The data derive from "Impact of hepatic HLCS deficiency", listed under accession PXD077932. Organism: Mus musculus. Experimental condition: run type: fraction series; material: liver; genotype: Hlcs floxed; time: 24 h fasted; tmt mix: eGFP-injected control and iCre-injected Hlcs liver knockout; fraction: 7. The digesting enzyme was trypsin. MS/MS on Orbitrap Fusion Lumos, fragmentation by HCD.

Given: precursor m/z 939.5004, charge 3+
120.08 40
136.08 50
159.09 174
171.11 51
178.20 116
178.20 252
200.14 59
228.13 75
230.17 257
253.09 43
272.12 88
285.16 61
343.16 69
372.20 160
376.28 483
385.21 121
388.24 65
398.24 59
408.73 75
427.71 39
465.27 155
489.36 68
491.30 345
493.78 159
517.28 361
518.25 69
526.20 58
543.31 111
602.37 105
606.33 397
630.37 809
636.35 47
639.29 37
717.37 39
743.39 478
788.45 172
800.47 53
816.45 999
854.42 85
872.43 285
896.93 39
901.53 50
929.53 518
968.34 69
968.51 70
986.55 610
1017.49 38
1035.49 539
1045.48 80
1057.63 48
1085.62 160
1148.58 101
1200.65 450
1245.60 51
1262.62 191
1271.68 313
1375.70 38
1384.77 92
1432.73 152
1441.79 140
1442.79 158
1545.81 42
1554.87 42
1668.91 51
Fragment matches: y1 at 376.28, y2 at 491.30, y3 at 606.33, y4 at 743.39, y4(2+) at 372.20, y5 at 872.43, y6 at 1035.49, y6(2+) at 518.25, y7 at 1148.58, y8 at 1262.62, y9 at 1375.70, y10 at 1432.73, y11 at 1545.81, b2 at 388.24, b3 at 517.28, b4 at 630.37, b5 at 816.45, b6 at 929.53, b7 at 986.55, b8 at 1085.62, b9 at 1200.65, b10 at 1271.68, b11 at 1384.77, b12 at 1441.79, b13 at 1554.87, b14 at 1668.91, y5-18 at 854.42, y5-18(2+) at 427.71, y6-18 at 1017.49, y8-17 at 1245.60, a4 at 602.37, a5 at 788.45, a6 at 901.53, a8 at 1057.63, int(LG) at 171.11, int(LN-28) at 200.14, int(LN) at 228.13, int(HD) at 253.09, int(GVD) at 272.12, int(GLN) at 285.16, int(GVDA) at 343.16, int(LGVD) at 385.21, int(LGLN) at 398.24, immonium Y at 136.08, immonium W at 159.09, cleaved tag at 230.17, b12 13C at 1442.79
Proposed sequence: (+229.16)-GTELWLGVDALGLNIYEHDDK(+229.16) (99%)
Molecular formula: C122[13C]8H200N28[15N]2O39 | Calculated monoisotopic mass: 2815.4798 Da | Error: -0.2 ppm | Matched intensity: 87% | Bond coverage: 19 of 20 | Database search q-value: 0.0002 | Source protein: Radixin (Rdx, P26043) | Residues: 213-233 | Organism: Mus musculus